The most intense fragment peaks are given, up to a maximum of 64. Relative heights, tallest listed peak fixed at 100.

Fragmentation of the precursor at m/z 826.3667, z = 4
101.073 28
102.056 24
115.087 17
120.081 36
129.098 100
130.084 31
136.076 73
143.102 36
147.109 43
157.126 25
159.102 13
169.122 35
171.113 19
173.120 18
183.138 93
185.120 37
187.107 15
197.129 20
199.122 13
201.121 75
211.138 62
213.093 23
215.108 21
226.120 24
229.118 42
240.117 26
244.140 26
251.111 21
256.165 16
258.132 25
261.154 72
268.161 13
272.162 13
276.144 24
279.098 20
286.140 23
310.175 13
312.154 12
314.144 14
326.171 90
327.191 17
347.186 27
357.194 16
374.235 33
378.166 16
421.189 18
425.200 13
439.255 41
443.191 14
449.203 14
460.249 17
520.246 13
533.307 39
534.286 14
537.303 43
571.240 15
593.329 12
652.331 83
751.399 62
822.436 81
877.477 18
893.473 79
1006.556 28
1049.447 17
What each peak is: y5 (533.31), y9 (877.48), b8 (1049.45), y1-NH3 (130.08), imm(E) (102.06), imm(F) (120.08), imm(Y) (136.08)
Best match: GNHYWEYVFQQQPSQEDC(cam)EGSSLPAAFK
Match confidence: tentative, 60%
Alternatives: none
Neutral mass: 3301.438 Da

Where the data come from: The enzyme used for digestion was trypsin. Mass spectrometer: Q Exactive HF-X.